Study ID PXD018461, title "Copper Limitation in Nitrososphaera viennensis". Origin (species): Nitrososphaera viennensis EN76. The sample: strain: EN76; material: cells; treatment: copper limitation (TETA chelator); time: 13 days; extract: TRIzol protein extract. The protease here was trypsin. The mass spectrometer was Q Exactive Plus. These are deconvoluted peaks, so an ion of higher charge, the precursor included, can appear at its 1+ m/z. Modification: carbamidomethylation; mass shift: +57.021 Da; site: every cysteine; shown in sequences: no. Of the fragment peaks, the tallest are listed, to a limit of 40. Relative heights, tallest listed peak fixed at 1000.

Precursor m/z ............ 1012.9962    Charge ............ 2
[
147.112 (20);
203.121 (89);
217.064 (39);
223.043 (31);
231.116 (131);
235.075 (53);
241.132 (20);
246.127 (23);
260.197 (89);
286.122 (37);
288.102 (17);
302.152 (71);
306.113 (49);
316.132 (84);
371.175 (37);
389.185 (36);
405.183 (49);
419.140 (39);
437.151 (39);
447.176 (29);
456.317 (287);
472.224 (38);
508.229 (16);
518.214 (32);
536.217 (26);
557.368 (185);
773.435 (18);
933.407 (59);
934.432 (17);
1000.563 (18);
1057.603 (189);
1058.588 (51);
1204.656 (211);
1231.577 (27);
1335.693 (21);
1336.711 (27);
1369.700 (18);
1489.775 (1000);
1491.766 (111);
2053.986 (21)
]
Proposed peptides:
1) VMASM[Oxidation]PGMFGGGLTDTPVIK - 99%
Calculated monoisotopic mass: 2023.9781 Da | Share of listed intensity explained: 82% | Bond coverage: 13 of 19 | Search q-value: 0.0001 | Source protein: Arcadin 1 domain-containing protein (NVIE_006480, A0A060HNT5) | Precursor neutral mass: 2023.978 Da
Annotated peaks: 1489.775 is y15 | 456.317 is y4 | 1204.656 is y12 | 1057.603 is y11 | 557.368 is y5 | 231.116 is b2 | 203.121 is a2 | 260.197 is y2 | 302.152 is b3 | 235.075 is int(SM[Oxidation]) | 306.113 is int(ASM[Oxidation]) | 437.151 is int(MASM[Oxidation]) | 217.064 is int(SM[Oxidation]-H2O) | 472.224 is b5-CH4SO | 371.175 is b4-H2O | 286.122 is int(PGM) | 389.185 is b4 | 518.214 is b5-H2O | 536.217 is b5 | 1335.693 is y13 | 147.112 is y1 | 773.435 is y7 | 1000.563 is y10 | 288.102 is int(ASM[Oxidation]-H2O) | 508.229 is a5